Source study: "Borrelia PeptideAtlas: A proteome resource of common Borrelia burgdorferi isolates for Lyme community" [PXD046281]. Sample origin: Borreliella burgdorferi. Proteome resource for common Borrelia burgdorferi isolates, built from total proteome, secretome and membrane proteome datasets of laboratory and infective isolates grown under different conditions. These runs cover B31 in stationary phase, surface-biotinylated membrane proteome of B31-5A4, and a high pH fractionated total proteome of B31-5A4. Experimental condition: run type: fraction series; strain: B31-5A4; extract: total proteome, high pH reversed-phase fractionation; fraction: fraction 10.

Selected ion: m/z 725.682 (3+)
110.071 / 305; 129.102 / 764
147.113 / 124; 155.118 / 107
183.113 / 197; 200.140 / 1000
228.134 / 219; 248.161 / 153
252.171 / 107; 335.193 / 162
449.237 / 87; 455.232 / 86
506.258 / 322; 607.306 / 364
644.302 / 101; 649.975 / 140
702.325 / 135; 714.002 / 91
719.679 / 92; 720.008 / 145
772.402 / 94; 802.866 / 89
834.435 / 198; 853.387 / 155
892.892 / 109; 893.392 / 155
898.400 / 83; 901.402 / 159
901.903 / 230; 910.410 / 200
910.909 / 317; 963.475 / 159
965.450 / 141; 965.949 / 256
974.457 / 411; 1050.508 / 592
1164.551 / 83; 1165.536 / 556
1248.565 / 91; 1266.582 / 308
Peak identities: y1 = 147.113, y2 = 248.161, y3 = 335.193, y4 = 449.237, y5 = 506.258, y6 = 607.306, y8 = 834.435, y9 = 963.475, y10 = 1050.508, y11 = 1165.536, y12 = 1266.582, y13++ = 702.325, y15++ = 802.866, y16++ = 853.387, y17++ = 910.410, y18++ = 974.457, y18+++ = 649.975, b2 = 228.134, b7 = 772.402, b8++ = 455.232, y1-H2O = 129.102, y12-H2O = 1248.565, y17-H2O++ = 901.402, y17-NH3++ = 901.903, y18-H2O++ = 965.450, y18-NH3++ = 965.949, a2 = 200.140, parent-H2O+++ = 719.679, parent-NH3+++ = 720.008, immonium H = 110.071, y17++ iso1 = 910.909
Assignment: NLKNTSNHTN[Deamidated]SENLTGNSTK
Conf.: very high, 99%
Next best: none
Modifications: deamidation on N10
Chemical formula: C86H143N29O37
Explained intensity: 89%
Order not shown by the fragments: N1-L2, S6-N7, N13-L14